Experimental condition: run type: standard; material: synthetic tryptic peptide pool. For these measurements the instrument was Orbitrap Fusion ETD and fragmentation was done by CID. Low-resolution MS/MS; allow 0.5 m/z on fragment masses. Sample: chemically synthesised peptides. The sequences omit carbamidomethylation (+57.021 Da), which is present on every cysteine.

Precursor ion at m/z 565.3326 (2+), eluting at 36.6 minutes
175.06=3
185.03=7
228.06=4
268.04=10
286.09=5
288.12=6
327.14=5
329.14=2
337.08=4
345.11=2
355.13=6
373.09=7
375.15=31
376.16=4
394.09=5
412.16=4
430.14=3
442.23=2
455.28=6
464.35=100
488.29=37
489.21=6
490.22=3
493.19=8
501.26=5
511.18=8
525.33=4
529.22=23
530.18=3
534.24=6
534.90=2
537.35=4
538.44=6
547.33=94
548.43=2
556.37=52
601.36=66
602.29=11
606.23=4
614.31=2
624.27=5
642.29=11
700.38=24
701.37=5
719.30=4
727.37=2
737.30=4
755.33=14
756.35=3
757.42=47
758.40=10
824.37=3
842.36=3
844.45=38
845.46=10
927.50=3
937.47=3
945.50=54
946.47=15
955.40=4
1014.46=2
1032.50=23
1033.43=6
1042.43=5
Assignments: y1 (175.06), b2 (185.03), b3-H2O (268.04), b3 (286.09), y2 (288.12), a4 (345.11), b4-H2O (355.13), b4 (373.09), y3 (375.15), y3 iso1 (376.16), b5-H2O (412.16), b5 (430.14), y9-H2O 2+ (464.35), y4 (488.29), y4 iso1 (489.21), b6-H2O (511.18), b6 (529.22), b6 iso1 (530.18), precursor-H2O 2+ (556.37), y5 (601.36), y5 iso1 (602.29), a7 (614.31), b7-H2O (624.27), b7 (642.29), y6 (700.38), y6 iso1 (701.37), a8 (727.37), b8-H2O (737.30), b8 (755.33), b8 iso1 (756.35), y7 (757.42), y7 iso1 (758.40), b9-H2O (824.37), b9 (842.36), y8 (844.45), y8 iso1 (845.46), b10-H2O (937.47), y9 (945.50), y9 iso1 (946.47), b10 (955.40), y10-H2O (1014.46), y10 (1032.50), y10 iso1 (1033.43)
Candidate peptides: {"PSTSGVILSIR": "99%"}
Mods: none
Mass error: +0.3 ppm
Explained intensity: 79%
Precursor neutral mass: 1128.651 Da